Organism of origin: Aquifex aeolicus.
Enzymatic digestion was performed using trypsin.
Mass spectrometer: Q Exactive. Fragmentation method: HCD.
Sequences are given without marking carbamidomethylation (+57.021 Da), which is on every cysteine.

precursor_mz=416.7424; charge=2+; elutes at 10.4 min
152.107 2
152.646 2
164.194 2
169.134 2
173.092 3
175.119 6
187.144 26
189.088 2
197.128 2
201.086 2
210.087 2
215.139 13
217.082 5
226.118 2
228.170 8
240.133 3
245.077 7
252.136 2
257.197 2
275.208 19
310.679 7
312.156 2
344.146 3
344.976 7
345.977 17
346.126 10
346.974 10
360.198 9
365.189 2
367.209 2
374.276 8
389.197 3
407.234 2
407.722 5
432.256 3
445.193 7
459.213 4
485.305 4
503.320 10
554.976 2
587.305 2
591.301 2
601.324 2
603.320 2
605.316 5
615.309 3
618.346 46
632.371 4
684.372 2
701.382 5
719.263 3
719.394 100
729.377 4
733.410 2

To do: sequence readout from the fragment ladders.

Since the precursor at m/z 416.7424 has charge 2+, its neutral mass is 831.470 Da.

y ions read from the C-terminal end; the starting point is water plus a proton (19.018):
y2 275.208: +256.190 = a gap consistent with K + K
y3 374.276: +99.068 = V
y4 503.320: +129.044 = E
y5 618.346: +115.026 = D
y6 719.394: +101.048 = T
Mass difference, last y ion to MH+: 113.08 = L/I

b ions read from the N-terminal end; the starting point is a proton (1.007):
b2 215.139: +214.132 = tentatively L/I + T, order unknown
b4 459.213: +244.074 = tentatively D + E, or M(+15.99) + P, order unknown
From the final b ion to the full peptide (MH+, water subtracted): 355.25 = an open gap

Combined: LTDEV(256.190 Da). These steps give only the mass of each gap. Each L may be isoleucine.

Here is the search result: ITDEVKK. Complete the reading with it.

Gap 256.190 -> KK (256.190)
Its calculated mass is 831.470 Da, and the precursor gives 831.470.

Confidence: very high
Peak annotations:
ion	m/z
a2	187.144
internal TD-CO	189.088
b2-H2O	197.128
b2	215.139
internal TD	217.082
internal VK	228.170
internal DE	245.077
y2-H2O	257.197
y2	275.208
b3-H2O	312.156
internal DEV	344.146
internal TDE	346.126
y6++	360.198
y3	374.276
internal TDEV	445.193
b4	459.213
y4-H2O	485.305
y4	503.320
y5-NH3	601.324
y5	618.346
y6-H2O	701.382
y6	719.394